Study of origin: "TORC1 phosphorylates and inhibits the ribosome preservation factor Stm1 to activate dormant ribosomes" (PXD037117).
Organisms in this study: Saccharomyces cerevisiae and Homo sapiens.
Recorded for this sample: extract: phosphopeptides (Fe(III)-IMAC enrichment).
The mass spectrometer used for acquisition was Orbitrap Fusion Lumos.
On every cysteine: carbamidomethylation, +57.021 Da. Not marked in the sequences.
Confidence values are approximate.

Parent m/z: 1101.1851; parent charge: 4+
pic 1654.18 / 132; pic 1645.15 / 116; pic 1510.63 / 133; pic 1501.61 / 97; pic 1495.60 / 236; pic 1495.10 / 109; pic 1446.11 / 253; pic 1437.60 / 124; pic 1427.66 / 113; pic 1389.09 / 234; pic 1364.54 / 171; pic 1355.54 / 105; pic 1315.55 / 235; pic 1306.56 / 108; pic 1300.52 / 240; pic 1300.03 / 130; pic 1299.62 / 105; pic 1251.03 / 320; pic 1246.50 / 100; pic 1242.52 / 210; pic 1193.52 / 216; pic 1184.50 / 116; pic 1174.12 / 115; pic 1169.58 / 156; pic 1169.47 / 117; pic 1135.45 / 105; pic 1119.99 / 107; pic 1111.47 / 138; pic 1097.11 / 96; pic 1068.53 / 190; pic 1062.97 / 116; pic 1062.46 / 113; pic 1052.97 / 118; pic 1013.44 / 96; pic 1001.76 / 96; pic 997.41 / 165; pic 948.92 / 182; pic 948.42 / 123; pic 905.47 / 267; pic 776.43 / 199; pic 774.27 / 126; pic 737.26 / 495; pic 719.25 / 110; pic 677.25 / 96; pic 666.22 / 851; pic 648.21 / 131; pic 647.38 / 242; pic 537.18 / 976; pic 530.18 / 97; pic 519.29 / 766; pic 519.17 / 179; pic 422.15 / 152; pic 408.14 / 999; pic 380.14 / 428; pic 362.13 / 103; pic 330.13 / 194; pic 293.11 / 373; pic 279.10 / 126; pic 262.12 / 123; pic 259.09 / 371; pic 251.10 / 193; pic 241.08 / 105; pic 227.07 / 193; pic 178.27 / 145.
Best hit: [+42.0106]-SDYEEAFNDGNENFEDFDVEHFS[+79.9663]DEETYEEKPQFK
Assignment confidence: confident, 98%
Mods: acetylation on the N-terminus and phosphorylation on S23
Precursor mass error: +2.1 ppm
Explained intensity: 85%
Backbone bonds with an ion: 19 of 34
Order not fixed by the main ion series: S1-Y3, F7-N8, G10-E12, N13-F14, F17-D18, V19-E20, H21-D24, P32-K35
Peak identities: 227.07 [b2-H2O]; 241.08 [int EE-H2O]; 251.10 [int DY-CO]; 259.09 [int EE]; 262.12 [int FN]; 279.10 [int DY]; 293.11 [int YE]; 330.13 [int EEA]; 380.14 [a3]; 408.14 [b3]; 422.15 [int YEE]; 519.17 [b4-H2O]; 519.29 [y4]; 537.18 [b4]; 647.38 [y5]; 648.21 [b5-H2O]; 666.22 [b5]; 719.25 [b6-H2O]; 737.26 [b6]; 776.43 [y6]; 905.47 [y7]; 948.42 [y15-H3PO4++]; 948.92 [y15-H3PO4++ isotope]; 997.41 [y15++]; 1068.53 [y8]; 1097.11 [y26+++]; 1111.47 [y17++]; 1119.99 [y18-H3PO4++]; 1135.45 [y27+++]; 1169.58 [y9]; 1193.52 [y19-H3PO4++]; 1242.52 [y19++]; 1251.03 [y20-H3PO4++]; 1300.03 [y20++]; 1300.52 [y20++ isotope]; 1315.55 [y21-H3PO4++]; 1355.54 [y21-H2O++]; 1364.54 [y21++]; 1389.09 [y22-H3PO4++]; 1427.66 [y11]; 1446.11 [y23-H3PO4++]; 1495.10 [y23++]; 1495.60 [y23++ isotope]; 1510.63 [y24-H3PO4++]; 1645.15 [y26++]